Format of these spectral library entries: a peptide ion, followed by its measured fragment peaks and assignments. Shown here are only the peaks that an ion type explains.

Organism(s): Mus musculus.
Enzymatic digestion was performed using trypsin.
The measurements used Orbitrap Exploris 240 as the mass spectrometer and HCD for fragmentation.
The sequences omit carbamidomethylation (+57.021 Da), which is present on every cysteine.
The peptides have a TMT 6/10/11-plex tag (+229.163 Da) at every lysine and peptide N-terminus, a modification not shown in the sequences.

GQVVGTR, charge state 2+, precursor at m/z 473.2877
112.087 , 18 Imm-R-NH3
158.092 , 39 y1-NH3
175.119 , 96 y1
230.170 , 100 intact tag
259.140 , 20 y2-NH3
276.166 , 8 y2
287.191 , 9 b1
316.161 , 16 y3-NH3
333.188 , 6 y3
387.256 , 6 a2
414.245 , 9 y4-H2O
415.250 , 38 b2
432.257 , 7 y4
464.284 , 9 p-H2O^2+
464.776 , 6 p-NH3^2+
486.323 , 17 a3
514.319 , 57 b3
585.393 , 7 a4
613.387 , 35 b4
659.384 , 7 y6
670.408 , 35 b5
Assignment confidence: 0.99